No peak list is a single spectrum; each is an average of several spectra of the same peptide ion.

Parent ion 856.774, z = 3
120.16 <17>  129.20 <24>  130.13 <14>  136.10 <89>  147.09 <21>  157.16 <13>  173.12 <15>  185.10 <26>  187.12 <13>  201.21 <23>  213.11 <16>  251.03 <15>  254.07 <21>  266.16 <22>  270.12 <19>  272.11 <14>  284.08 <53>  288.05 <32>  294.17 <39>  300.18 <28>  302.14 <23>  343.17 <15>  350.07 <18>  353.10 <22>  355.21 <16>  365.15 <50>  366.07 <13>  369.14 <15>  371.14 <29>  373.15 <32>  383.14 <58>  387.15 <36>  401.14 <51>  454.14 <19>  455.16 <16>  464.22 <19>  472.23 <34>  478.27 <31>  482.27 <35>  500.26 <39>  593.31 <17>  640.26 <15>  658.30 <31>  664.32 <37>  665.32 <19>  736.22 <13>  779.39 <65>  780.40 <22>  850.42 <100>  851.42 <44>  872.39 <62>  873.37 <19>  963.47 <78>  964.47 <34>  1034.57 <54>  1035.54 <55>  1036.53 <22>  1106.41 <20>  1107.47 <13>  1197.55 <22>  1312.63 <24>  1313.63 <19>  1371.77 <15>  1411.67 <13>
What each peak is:
- imm. F, 120.16
- imm. Y, 136.10
- y1, 147.09
- a2, 173.12
- b2 or b4++, 201.21
- b3-H2O, 284.08
- y2, 294.17
- b3, 302.14
- y3, 365.15
- y3 13C, 366.07
- b4, 401.14
- a5, 472.23
- y4, 478.27
- b5-H2O or y9++, 482.27
- b5, 500.26
- y5, 593.31
- y6, 664.32
- y6 13C, 665.32
- y7, 779.39
- y7 13C, 780.40
- y8, 850.42
- y8 13C, 851.42
- y9, 963.47
- y9 13C, 964.47
- y10, 1034.57
- y11, 1197.55
- y12, 1312.63
- y12 13C, 1313.63
- b14, 1371.77
- y13, 1411.67
Putative peptide: LSTVVPSSVTGEVDYALADADLAFK (0.99)
Elemental formula: C115H182N26O40
Calculated mass: 2567.3007 Da
Cleavages seen: 16 of 24
Stretches of unproven order: L1-T3, P6-E12

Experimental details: Organism: Zea mays. Fragment ions were generated by HCD. Fragment m/z values are accurate only to about 0.5.